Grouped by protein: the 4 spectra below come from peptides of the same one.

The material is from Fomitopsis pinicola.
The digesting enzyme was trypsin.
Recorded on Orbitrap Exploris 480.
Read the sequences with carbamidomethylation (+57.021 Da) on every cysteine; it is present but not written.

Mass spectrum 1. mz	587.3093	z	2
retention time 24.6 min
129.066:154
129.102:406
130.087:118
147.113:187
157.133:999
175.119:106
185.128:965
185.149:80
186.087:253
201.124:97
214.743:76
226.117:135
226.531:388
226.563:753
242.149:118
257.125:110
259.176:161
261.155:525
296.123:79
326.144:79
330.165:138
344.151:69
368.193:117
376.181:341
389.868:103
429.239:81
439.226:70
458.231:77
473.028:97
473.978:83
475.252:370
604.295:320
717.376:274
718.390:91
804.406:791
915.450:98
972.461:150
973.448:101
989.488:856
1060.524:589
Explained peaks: 147.113 y1, 261.155 y2, 376.181 y3, 475.252 y4, 604.295 y5, 717.376 y6, 804.406 y7, 989.488 y9, 1060.524 y10, 185.128 b2, 242.149 b3, 129.102 y1-H2O, 130.087 y1-NH3, 972.461 y9-NH3, 439.226 b5-H2O, 157.133 a2, 129.066 int(AG), 186.087 int(GQ), 201.124 int(SL), 257.125 int(AGQ), 330.165 int(SLE)
Interpretation: IAGQSLEVDNK
Assignment confidence: 0.99

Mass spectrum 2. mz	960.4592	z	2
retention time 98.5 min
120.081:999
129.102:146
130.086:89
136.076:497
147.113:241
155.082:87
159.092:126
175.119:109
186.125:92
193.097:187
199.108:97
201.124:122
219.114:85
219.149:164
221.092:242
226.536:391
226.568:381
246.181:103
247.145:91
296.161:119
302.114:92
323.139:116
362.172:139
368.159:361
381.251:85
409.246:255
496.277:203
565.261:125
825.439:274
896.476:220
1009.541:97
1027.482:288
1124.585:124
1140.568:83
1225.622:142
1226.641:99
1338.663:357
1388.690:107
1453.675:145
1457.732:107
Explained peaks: 147.113 y1, 565.261 y5, 1027.482 y9, 1140.568 y10, 1338.663 y12, 1453.675 y13, 221.092 b2, 368.159 b3, 129.102 y1-H2O, 130.086 y1-NH3, 193.097 a2, 199.108 int(PT), 201.124 int(VT), 219.149 int(FV-CO), 247.145 int(FV), 362.172 int(FVD), 120.081 imm. F, 136.076 imm. Y
Interpretation: GYFVDPTIFTDVTADMK
Assignment confidence: 0.99
Likely co-fragmented peptide: QAILSETGGGETTSCYTDLASELSYVK/3 at m/z 960.79, with 246.181 y2, 409.246 y3, 496.277 y4, 825.439 y7, 896.476 y8, 1124.585 y10, 1388.690 y12

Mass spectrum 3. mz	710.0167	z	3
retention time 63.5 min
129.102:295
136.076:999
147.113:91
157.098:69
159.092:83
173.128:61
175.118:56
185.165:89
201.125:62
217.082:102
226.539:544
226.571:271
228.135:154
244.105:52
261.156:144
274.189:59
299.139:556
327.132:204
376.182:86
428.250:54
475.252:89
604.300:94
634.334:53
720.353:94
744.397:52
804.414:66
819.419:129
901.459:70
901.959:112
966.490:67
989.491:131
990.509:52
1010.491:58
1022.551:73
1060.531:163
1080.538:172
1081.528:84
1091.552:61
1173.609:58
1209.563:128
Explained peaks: 147.113 y1, 261.156 y2, 376.182 y3, 475.252 y4, 604.300 y5, 804.414 y7, 989.491 y9, 1060.531 y10, 1173.609 y11, 744.397 y14²⁺, 901.459 y17²⁺, 327.132 b2, 129.102 y1-H2O, 299.139 a2, 173.128 int(SL-CO), 201.125 int(SL), 428.250 int(ADKI), 136.076 imm. Y, 159.092 imm. W, 901.959 y17²⁺ iso1
Interpretation: YYAGWADKIAGQSLEVDNK
Assignment confidence: 0.99
Likely co-fragmented peptide: GVAINFVTTEDVR/2 at m/z 710.87, with 157.098 b2, 175.118 y1, 228.135 b3, 274.189 y2, 720.353 y6, 819.419 y7, 966.490 y8, 1080.538 y9

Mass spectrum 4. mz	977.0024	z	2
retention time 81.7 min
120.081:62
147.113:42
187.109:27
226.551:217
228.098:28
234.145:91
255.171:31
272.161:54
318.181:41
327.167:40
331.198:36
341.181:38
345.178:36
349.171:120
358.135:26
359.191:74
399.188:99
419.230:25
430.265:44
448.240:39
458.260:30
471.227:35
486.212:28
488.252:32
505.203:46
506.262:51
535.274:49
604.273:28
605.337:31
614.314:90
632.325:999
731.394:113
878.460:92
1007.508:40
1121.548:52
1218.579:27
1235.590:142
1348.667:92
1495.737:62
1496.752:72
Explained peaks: 147.113 y1, 234.145 y2, 349.171 y3, 448.240 y4, 535.274 y5, 632.325 y6, 731.394 y7, 878.460 y8, 1007.508 y9, 1121.548 y10, 1235.590 y11, 1348.667 y12, 1495.737 y13, 187.109 b2, 345.178 b4, 458.260 b5, 605.337 b6, 614.314 y6-H2O, 1218.579 y11-NH3, 327.167 b4-H2O, 430.265 a5, 272.161 int(TGL), 318.181 int(GLF), 358.135 int(NNE), 359.191 int(STGL), 399.188 int(PSVD), 419.230 int(TGLF), 505.203 int(NNEF), 120.081 imm. F, 1496.752 y13 iso1
Interpretation: VSTGLFINNEFVPSVDSK
Assignment confidence: 0.99

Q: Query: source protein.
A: Aldehyde dehydrogenase domain-containing protein (FOMPIDRAFT_1168103, S8DXK2, Fomitopsis schrenkii).

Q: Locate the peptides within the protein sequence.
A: VSTGLFINNEFVPSVDSK (19-36), YYAGWADKIAGQSLEVDNK (132-150), IAGQSLEVDNK (140-150), GYFVDPTIFTDVTADMK (380-396).

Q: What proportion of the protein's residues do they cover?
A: 54 of 505 residues covered (11%).